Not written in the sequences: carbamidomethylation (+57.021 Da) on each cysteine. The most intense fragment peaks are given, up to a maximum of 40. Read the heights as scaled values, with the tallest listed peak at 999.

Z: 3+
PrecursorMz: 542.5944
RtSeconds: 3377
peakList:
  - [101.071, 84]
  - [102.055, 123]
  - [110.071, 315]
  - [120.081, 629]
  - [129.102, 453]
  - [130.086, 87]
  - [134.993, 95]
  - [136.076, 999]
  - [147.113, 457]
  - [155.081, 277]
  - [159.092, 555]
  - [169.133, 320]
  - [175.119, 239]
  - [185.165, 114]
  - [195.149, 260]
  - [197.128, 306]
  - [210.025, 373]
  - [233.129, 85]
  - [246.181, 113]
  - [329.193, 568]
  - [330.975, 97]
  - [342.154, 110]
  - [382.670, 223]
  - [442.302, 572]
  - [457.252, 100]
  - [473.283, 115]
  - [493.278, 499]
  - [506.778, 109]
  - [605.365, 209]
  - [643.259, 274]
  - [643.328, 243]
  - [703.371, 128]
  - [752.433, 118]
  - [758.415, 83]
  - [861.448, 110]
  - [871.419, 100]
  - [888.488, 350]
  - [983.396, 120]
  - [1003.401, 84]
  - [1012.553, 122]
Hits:
1. EAM[Oxidation]EHPYFYPVVK: secure, 99%
Elemental formula: C77H108N16O21S | Share of listed intensity explained: 43% | Cleavages seen: 6 of 12 | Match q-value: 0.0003 | Measured neutral mass: 1624.761 Da
Peak assignments: 147.113 -> y1; 246.181 -> y2; 442.302 -> y4; 605.365 -> y5; 752.433 -> y6; 1012.553 -> y8; 506.778 -> y8++; 129.102 -> y1-H2O; 130.086 -> y1-NH3; 1003.401 -> b8-H2O; 102.055 -> a1; 110.071 -> H immonium; 120.081 -> F immonium; 136.076 -> Y immonium
Likely co-fragmented peptide: FGHWDPGGEWQPGR/3 at m/z 542.58, with 175.119 -> y1; 329.193 -> y3; 342.154 -> b3; 457.252 -> y4; 643.259 -> b5; 643.328 -> y5; 983.396 -> b9

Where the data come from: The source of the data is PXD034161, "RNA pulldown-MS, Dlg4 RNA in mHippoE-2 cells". In terms of species, the sample is from Mus musculus. Recorded for this sample: strain: mHippoE-2; material: hippocampal cell line lysate; extract: RNA pulldown, streptavidin-agarose, biotin elution. Protein cleavage by trypsin. Instrument of acquisition: Q Exactive HF.